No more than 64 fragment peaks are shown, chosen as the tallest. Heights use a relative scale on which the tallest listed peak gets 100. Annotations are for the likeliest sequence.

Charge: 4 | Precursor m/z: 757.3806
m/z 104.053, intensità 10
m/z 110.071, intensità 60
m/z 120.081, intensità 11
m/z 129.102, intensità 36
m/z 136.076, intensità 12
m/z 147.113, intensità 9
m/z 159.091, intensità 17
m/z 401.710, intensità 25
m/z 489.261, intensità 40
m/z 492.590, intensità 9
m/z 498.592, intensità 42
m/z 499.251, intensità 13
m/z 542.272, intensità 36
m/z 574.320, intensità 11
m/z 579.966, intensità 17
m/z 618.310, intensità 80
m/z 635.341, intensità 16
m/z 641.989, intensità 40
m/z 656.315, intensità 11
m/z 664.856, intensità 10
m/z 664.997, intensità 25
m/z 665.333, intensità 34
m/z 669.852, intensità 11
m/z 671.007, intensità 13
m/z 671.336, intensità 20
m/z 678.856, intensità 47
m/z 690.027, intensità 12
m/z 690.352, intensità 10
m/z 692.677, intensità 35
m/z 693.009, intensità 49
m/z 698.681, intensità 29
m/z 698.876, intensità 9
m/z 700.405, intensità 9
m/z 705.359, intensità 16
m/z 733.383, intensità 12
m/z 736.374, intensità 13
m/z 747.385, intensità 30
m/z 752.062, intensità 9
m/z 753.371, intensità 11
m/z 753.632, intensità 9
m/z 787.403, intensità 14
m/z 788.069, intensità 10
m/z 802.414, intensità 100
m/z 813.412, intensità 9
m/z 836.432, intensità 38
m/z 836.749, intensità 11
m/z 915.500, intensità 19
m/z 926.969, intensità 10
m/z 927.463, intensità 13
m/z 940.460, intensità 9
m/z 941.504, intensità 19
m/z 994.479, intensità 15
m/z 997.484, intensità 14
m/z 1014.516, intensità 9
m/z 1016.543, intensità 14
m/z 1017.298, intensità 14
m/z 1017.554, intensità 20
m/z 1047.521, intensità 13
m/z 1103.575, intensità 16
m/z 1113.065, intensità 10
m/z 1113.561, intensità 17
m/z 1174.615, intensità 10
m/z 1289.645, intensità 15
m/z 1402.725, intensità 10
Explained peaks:
y7: 802.414
b16+++: 618.310
Imm-H: 110.071
b12++: 678.856
b13+++: 498.592
b17+++: 641.989
b14+++: 542.272
y1-H2O: 129.102
b13++: 747.385
y7++: 401.710
y8: 915.500
b15+++: 579.966
b20++ isotope: 1113.561
b11++: 635.341
y10: 1103.575
y6: 705.359
y12: 1289.645
y9: 1016.543
b18-NH3++: 997.484
b16++ isotope: 927.463
b19-H2O++: 1047.521
b2-NH3++: 120.081
y5: 574.320
b12-H2O++: 669.852
y13: 1402.725
y11: 1174.615
b16++: 926.969
Imm-M: 104.053
b20++: 1113.065
y1: 147.113
Peptide: RVERGEAPLFNSHMLDASTLPMAENLK, very likely, 90%
Mods: none; Elemental formula: C130H212N38O41S2; Precursor error: -6.0 ppm; Intensity explained: 57%; Backbone bonds with an ion: 13 of 26; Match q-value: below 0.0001; Protein match: Fructose-bisphosphate aldolase (Amuc_0721, B2UQ23); Residues: 116-142; Taxon: Akkermansia muciniphila; Order taken from the database: R1-N11, A23-L26

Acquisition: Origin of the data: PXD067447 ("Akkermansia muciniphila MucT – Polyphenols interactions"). The sample analysed here came from Akkermansia muciniphila ATCC BAA-835. Experimental condition: strain: MucT (ATCC BAA-835); material: cells; medium: basal medium; treatment: vehicle control; time: 12 h. The protein sample was treated with trypsin for digestion. These are HCD spectra acquired on Orbitrap Exploris 480.